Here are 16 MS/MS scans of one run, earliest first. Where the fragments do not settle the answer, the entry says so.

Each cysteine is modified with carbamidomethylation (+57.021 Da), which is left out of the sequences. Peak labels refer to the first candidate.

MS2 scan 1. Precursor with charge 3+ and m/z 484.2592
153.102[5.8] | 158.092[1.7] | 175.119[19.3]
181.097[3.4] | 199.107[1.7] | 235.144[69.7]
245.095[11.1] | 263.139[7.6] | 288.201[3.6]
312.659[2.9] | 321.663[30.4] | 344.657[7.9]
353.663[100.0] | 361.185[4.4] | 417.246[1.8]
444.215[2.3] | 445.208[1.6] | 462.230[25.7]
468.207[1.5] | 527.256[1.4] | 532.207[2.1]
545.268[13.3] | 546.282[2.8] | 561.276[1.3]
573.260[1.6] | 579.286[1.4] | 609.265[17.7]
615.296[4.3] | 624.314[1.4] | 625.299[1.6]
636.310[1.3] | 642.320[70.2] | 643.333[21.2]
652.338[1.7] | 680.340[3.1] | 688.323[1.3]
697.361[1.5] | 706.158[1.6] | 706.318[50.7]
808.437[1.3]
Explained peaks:
y1 175.12
y2 288.20
y3 417.25
y4 546.28
y5 643.33
b5 579.29
b6 680.34
b7 808.44
y1-NH3 158.09
b5-H2O 561.28
a6 652.34
Best match: RYASTTKPEEIR
Confidence: probable, 90%
Mods: none; Monoisotopic mass: 1449.7576 Da; Explained intensity: 12%; Backbone bonds with an ion: 7 of 11; From protein: Glutathione peroxidase (gpo, Q1LJ69)
Probable co-eluting peptide: YVPM(ox)TADR/2 at m/z 484.73, with b2 263.14, y3 361.19, y4 462.23, y5 609.27, y6 706.32

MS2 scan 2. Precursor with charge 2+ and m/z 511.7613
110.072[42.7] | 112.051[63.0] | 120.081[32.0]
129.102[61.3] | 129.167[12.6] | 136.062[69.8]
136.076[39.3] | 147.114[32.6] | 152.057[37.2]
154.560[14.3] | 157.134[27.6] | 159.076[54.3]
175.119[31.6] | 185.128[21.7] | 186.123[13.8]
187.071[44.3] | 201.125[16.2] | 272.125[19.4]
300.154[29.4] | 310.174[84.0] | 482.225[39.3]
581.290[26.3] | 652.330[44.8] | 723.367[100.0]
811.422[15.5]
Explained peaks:
y1 147.11
y2 310.17
y4 482.23
y5 581.29
y6 652.33
y7 723.37
b2 187.07
b3 300.15
y1-H2O 129.10
a2 159.08
internal-AI-CO 157.13
internal-AI 185.13
internal-VGD 272.13
Imm-Y 136.08
Best match: DAIAAVGDYK
Confidence: confident, 99%
Mods: none; Monoisotopic mass: 1021.5080 Da; Explained intensity: 64%; Backbone bonds with an ion: 7 of 9; From protein: Xanthine dehydrogenase, subunit B (xdhB, Q1LPZ8)

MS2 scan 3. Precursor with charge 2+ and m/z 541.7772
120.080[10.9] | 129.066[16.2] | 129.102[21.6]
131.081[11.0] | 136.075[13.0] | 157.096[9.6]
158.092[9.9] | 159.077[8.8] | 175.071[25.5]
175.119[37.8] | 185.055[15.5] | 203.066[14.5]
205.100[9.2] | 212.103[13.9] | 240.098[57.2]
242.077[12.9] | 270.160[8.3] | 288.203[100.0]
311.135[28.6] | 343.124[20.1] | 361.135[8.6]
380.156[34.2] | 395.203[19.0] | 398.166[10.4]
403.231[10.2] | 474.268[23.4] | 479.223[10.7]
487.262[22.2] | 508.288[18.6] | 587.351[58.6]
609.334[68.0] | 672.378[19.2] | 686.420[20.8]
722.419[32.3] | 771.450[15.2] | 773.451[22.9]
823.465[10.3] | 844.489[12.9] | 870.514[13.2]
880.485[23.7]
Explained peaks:
y1 175.12
y3 395.20
y4 508.29
y5 609.33
y6 722.42
y7 823.47
y8 880.49
b2 203.07
b4 361.14
y1-NH3 158.09
y7-H2O²⁺ 403.23
b2-H2O 185.06
b3-H2O 242.08
b4-H2O 343.12
a2 175.07
Imm-Y 136.08
Best match: DSGTITLGYR
Confidence: confident, 99%
Mods: none; Monoisotopic mass: 1081.5404 Da; Explained intensity: 38%; Backbone bonds with an ion: 7 of 9; From protein: Glutamate/aspartate transport protein (ABC superfamily, peri_bind) high affinity periplasmic solute-binding protein (gltI, Q1LEI1)

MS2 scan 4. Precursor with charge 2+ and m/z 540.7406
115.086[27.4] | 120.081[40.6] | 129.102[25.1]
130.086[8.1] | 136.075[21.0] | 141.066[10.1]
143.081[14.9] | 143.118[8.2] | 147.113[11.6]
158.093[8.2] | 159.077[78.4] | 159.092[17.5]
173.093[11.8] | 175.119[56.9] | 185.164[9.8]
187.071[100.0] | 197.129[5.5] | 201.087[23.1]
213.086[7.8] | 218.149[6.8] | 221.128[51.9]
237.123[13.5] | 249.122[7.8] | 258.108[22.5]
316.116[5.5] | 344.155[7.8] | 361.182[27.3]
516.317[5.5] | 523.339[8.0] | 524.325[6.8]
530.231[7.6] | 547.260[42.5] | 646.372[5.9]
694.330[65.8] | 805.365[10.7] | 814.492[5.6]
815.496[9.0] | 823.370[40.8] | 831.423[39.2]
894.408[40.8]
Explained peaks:
y1 175.12
y3 361.18
y4 547.26
y5 694.33
y6 823.37
y7 894.41
b2 187.07
b3 258.11
y1-NH3 158.09
y3-NH3 344.16
y4-NH3 530.23
y6-H2O 805.37
a2 159.08
internal-AA-CO 115.09
internal-AA 143.08
internal-AE-CO 173.09
internal-AE 201.09
Imm-F 120.08
Imm-W 159.09
Best match: DAAEFWGER
Confidence: confident, 99%
Mods: none; Monoisotopic mass: 1079.4672 Da; Explained intensity: 70%; Backbone bonds with an ion: 6 of 8; From protein: Barstar (Ribonuclease inhibitor) (Rmet_2985, Q1LJ18)

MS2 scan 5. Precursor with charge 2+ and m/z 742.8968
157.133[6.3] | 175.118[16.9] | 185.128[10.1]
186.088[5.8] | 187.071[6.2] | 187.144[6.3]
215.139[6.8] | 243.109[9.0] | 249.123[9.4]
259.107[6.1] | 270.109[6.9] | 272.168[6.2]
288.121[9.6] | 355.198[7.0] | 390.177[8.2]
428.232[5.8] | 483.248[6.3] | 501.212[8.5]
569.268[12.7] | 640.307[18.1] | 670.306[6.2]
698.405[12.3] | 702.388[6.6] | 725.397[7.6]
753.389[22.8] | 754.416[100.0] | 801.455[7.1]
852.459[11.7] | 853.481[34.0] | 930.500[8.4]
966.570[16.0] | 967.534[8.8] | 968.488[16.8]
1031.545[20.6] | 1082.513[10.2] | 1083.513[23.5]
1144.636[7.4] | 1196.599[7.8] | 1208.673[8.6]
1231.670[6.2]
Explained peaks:
y1 175.12
y2 272.17
y7 754.42
y8 853.48
y9 966.57
y12 1208.67
b2-H2O 259.11
b5-H2O 501.21
b12-NH3 1196.60
a2 249.12
internal-GQ 186.09
internal-GGQ 243.11
internal-PGSI 355.20
internal-FGGQ 390.18
Best match: EFGGQIVPGSIQPR
Confidence: probable, 90%
Mods: none; Monoisotopic mass: 1483.7783 Da; Explained intensity: 47%; Backbone bonds with an ion: 6 of 13; From protein: DNA polymerase III subunit gamma/tau (dnaX, Q1LLG8)

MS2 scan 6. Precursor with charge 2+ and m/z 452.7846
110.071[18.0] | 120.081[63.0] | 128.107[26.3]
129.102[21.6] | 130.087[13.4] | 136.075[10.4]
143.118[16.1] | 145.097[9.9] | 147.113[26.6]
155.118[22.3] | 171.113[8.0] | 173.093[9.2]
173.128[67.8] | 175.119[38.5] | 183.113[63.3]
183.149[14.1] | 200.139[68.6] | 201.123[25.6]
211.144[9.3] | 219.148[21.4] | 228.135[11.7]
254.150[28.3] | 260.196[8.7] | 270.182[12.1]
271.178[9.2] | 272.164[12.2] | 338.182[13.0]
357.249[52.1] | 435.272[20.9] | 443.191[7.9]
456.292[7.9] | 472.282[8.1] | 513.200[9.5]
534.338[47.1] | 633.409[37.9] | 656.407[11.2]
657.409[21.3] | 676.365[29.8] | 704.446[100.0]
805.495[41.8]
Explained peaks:
y1 175.12
y3 435.27
y4 534.34
y5 633.41
y6 704.45
y7 805.50
b2 201.12
b3 272.16
y2-NH3 271.18
b2-H2O 183.11
b3-H2O 254.15
a2 173.13
internal-AV-CO 143.12
internal-TA-CO 145.10
internal-AV 171.11
internal-TA 173.09
internal-AVV 270.18
Imm-F 120.08
Best match: VTAVVFLR
Confidence: confident, 99%
Mods: none; Monoisotopic mass: 903.5542 Da; Explained intensity: 59%; Backbone bonds with an ion: 6 of 7; From protein: Methylglyoxal synthase (mgsA, Q1LQ98)

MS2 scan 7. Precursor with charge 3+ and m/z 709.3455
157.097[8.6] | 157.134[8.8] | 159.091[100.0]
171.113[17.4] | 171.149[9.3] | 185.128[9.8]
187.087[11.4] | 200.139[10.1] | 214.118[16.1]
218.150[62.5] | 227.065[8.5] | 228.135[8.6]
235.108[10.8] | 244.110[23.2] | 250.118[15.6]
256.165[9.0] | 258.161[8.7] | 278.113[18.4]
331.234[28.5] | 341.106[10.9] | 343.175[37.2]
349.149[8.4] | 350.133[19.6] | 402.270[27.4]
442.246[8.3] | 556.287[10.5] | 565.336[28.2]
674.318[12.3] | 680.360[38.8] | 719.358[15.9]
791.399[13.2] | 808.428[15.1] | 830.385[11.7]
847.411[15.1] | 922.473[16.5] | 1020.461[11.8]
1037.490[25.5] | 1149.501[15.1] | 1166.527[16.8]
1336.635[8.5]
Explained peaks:
y2 218.15
y3 331.23
y4 402.27
y5 565.34
y6 680.36
y7 808.43
y8 922.47
y9 1037.49
y10 1166.53
y12 1336.64
b2 157.10
b3 343.18
b4 442.25
b5 556.29
b6 719.36
b8 847.41
y2-H2O 200.14
y7-NH3 791.40
y9-NH3 1020.46
y10-NH3 1149.50
b8-NH3 830.39
internal-AL-CO 157.13
internal-GL 171.11
internal-AL 185.13
internal-VN 214.12
internal-YA 235.11
internal-GW 244.11
internal-NY-CO 250.12
internal-ALA 256.17
internal-NY 278.11
internal-NYA 349.15
internal-DYA 350.13
Imm-W 159.09
Best match: VGWVNYAGLEDNQDYALAK
Confidence: confident, 99%
Mods: none; Monoisotopic mass: 2125.0116 Da; Explained intensity: 91%; Backbone bonds with an ion: 16 of 18; From protein: O-acetylhomoserine/O-acetylserine sulfhydrylase (metY, Q1LEF8)

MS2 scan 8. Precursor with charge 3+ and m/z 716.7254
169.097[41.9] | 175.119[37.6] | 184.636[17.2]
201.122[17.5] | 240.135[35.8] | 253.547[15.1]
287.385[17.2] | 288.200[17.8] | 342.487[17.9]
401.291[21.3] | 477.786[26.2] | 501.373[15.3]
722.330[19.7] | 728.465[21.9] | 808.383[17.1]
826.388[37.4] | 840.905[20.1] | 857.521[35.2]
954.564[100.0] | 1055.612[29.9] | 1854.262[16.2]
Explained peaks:
y1 175.12
y2 288.20
y3 401.29
y6 728.47
y7 857.52
y8 954.56
y8²⁺ 477.79
y9 1055.61
b8 826.39
b2-H2O 240.14
b8-H2O 808.38
internal-PA 169.10
internal-VT 201.12
Best match: EKEAEPAAPAVTPEDIVLLR
Confidence: probable, 90%
Mods: none; Monoisotopic mass: 2147.1474 Da; Explained intensity: 76%; Backbone bonds with an ion: 8 of 19; From protein: Large-conductance mechanosensitive channel (mscL, Q1LIC3)

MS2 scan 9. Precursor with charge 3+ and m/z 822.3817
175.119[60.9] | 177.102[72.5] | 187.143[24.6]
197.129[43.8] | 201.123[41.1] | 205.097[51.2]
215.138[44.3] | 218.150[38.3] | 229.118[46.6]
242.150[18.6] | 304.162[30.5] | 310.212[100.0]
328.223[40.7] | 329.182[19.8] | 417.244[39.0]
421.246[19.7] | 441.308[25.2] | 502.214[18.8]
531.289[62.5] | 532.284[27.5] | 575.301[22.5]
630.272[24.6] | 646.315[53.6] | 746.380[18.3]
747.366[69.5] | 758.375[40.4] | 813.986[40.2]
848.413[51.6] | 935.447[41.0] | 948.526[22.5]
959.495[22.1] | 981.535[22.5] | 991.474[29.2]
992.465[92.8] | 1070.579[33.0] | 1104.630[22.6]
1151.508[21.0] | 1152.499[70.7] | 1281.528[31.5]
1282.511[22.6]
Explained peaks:
y2 218.15
y5 575.30
b2 205.10
b3 304.16
y2-NH3 201.12
y3-H2O 329.18
b20-NH3²⁺ 1151.51
a2 177.10
Best match: GFVQDDAHIFCTEEQIVEEAK
Confidence: possible, 60%
Close rivals: anything else, possible, 40%

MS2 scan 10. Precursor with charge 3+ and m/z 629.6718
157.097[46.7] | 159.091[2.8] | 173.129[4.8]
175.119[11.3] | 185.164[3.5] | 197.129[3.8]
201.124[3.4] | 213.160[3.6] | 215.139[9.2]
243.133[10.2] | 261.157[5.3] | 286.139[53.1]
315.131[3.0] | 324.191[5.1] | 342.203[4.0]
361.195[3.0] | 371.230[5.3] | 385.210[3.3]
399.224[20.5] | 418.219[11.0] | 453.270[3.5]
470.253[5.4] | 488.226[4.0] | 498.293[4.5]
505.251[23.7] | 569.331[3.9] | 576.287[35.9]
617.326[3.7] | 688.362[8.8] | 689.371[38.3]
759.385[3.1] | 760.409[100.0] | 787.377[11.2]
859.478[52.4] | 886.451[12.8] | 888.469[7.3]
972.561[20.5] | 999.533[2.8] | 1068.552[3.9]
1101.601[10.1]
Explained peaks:
y2 261.16
y5 617.33
y6 688.36
y8 888.47
b7 787.38
b8 886.45
b9 999.53
b10-H2O 1068.55
a7 759.39
Best match: AAMLRDEVLSLADQLNK
Confidence: probable, 90%
Mods: none; Monoisotopic mass: 1885.9931 Da; Explained intensity: 10%; Backbone bonds with an ion: 6 of 16; From protein: argininosuccinate lyase (argH, Q1LEA9)

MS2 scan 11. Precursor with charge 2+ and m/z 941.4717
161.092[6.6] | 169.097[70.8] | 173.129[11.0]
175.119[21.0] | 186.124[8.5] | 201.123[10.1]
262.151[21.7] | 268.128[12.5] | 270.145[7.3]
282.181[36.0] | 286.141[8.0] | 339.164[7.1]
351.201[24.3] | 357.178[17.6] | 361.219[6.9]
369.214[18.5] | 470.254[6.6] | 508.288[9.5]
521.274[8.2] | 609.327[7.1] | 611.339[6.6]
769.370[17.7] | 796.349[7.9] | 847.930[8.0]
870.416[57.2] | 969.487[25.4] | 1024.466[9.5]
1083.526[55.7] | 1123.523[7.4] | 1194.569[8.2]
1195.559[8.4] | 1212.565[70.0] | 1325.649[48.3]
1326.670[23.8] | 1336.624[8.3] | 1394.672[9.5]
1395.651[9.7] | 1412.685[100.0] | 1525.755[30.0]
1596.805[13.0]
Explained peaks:
y1 175.12
y2 262.15
y3 361.22
y4 508.29
y5 609.33
y6 769.37
y7 870.42
y8 969.49
y9 1083.53
y10 1212.57
y11 1325.65
y12 1412.69
y13 1525.76
y14 1596.81
b3 286.14
b4 357.18
b5 470.25
y10-H2O 1194.57
y10-NH3 1195.56
y12-H2O 1394.67
y12-NH3 1395.65
b3-H2O 268.13
b4-H2O 339.16
a2 161.09
internal-PA 169.10
internal-LS-CO 173.13
internal-LS 201.12
internal-TPA 270.15
internal-PAL 282.18
internal-PALS 369.21
internal-PALSLE 611.34
Best match: STPALSLENVTCTFVSR
Confidence: confident, 99%
Mods: only the fixed ones; Monoisotopic mass: 1880.9302 Da; Explained intensity: 87%; Backbone bonds with an ion: 14 of 16; From protein: ABC-type transporter, ATPase component: NitT family (Rmet_2121, Q1LLH6)

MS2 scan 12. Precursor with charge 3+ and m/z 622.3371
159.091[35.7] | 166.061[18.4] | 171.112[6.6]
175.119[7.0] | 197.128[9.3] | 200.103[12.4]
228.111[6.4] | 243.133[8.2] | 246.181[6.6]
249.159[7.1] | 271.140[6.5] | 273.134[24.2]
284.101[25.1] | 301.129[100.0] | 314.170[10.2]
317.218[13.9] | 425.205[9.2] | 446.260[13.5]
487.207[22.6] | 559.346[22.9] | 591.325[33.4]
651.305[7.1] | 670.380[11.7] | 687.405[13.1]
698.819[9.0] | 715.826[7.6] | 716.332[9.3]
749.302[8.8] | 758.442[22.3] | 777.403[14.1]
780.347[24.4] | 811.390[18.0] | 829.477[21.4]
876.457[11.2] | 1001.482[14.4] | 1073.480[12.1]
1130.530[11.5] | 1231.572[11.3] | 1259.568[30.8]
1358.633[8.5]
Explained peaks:
y1 175.12
y5 591.33
y6 777.40
b8 876.46
Imm-W 159.09
Best match: GEKEVIYGIVWPVYGR
Confidence: probable, 90%
Mods: none; Monoisotopic mass: 1863.9883 Da; Explained intensity: 15%; Backbone bonds with an ion: 4 of 15; From protein: DUF2863 family protein (Rmet_2494, Q1LKF5)

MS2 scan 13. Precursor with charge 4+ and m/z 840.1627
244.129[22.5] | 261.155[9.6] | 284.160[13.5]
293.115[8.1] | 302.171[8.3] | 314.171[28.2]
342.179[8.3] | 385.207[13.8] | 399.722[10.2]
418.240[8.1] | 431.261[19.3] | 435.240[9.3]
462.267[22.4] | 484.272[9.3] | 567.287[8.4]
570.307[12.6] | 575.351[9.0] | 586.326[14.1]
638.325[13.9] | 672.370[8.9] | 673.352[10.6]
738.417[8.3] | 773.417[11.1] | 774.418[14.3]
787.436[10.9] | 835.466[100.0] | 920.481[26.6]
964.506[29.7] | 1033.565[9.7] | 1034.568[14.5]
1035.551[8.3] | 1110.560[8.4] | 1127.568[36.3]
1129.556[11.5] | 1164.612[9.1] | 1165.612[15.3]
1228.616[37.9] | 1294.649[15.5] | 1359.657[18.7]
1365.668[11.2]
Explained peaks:
y4 462.27
y5 575.35
y6 738.42
y7 835.47
y7²⁺ 418.24
y8 964.51
y9 1127.57
y10 1228.62
y11 1359.66
b3 302.17
y9-NH3 1110.56
b3-H2O 284.16
b5-H2O 484.27
internal-YE 293.12
internal-QAAA 342.18
internal-PQAAAQ 567.29
Best match: VTTLSPQAAAQAFVAGQNDGAMTYEPYLSTVR
Confidence: probable, 90%
Mods: none; Monoisotopic mass: 3356.6347 Da; Explained intensity: 50%; Backbone bonds with an ion: 9 of 31; From protein: Taurine ABC-type transporter, periplasmic component (tauA, Q1LJE4)

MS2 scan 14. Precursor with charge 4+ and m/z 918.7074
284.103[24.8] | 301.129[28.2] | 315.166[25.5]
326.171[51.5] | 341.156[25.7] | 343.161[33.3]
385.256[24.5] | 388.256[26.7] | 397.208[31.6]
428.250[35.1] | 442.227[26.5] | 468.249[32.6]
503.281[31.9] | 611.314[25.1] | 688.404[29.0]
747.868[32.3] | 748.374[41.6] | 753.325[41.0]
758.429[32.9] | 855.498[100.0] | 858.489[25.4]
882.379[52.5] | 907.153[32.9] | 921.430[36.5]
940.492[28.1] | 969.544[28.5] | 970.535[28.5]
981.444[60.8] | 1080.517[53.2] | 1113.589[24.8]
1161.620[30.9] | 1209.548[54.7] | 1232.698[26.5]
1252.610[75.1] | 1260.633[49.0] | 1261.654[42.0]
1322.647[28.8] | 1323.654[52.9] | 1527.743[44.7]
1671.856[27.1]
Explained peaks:
y3 385.26
y9 1113.59
y10 1260.63
y14 1671.86
b2 301.13
y16-NH3²⁺ 940.49
b2-NH3 284.10
Best match: WNAGM(ox)VSEFLGTHLSEPKPSVQFDEIEEIPLR
Confidence: possible, 60%
Close rivals: anything else, possible, 40%

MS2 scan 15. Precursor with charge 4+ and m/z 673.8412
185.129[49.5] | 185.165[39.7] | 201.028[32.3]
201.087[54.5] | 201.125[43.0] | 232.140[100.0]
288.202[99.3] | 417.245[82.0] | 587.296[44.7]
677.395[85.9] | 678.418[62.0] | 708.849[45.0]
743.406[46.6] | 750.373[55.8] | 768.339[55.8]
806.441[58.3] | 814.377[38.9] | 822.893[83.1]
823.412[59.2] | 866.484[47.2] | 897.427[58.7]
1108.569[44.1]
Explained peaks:
y2 288.20
y3 417.25
y5 677.40
y6 806.44
b6 587.30
b14²⁺ 822.89
b14-NH3²⁺ 814.38
Best match: KGAVCAYLETWHLDIEEFLELR
Confidence: probable, 90%
Mods: only the fixed ones; Monoisotopic mass: 2691.3367 Da; Explained intensity: 38%; Backbone bonds with an ion: 6 of 21; From protein: Ribonucleoside-diphosphate reductase (nrdA, Q1LIR6)

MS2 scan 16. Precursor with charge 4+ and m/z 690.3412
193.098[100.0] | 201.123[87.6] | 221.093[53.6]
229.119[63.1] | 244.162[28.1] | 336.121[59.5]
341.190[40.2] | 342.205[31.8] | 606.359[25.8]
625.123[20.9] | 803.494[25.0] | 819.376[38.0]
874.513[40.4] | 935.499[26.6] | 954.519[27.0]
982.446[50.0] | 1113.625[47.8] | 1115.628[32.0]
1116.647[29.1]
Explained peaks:
y3 341.19
y7 803.49
y8 874.51
y10 1116.65
b2 221.09
b3 336.12
a2 193.10
internal-DI-CO 201.12
internal-DI 229.12
Best match: GYDILDIADTCEFEEIAHLLVHGK
Confidence: probable, 90%
Mods: only the fixed ones; Monoisotopic mass: 2757.3320 Da; Explained intensity: 60%; Backbone bonds with an ion: 6 of 23; From protein: Citrate synthase (prpC, Q1LN07)

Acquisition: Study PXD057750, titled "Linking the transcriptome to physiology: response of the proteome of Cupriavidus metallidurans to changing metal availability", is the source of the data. The analysed material came from Cupriavidus metallidurans CH34. Cupriavidus metallidurans CH34 and its plasmid-free derivative AE104 were challenged with a toxic metal mix or starved of metals with EDTA and compared with untreated controls. Label-free bottom-up proteomics measured the proteome changes after 3 hours (1.5 cell duplications), in soluble and membrane fractions. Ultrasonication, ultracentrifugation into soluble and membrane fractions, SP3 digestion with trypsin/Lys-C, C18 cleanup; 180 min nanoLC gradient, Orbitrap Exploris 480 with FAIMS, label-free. Experimental condition: medium: Tris-buffered mineral salt medium with sodium gluconate. Protease used: trypsin. The measurements used Orbitrap Exploris 480 as the mass spectrometer and HCD for fragmentation.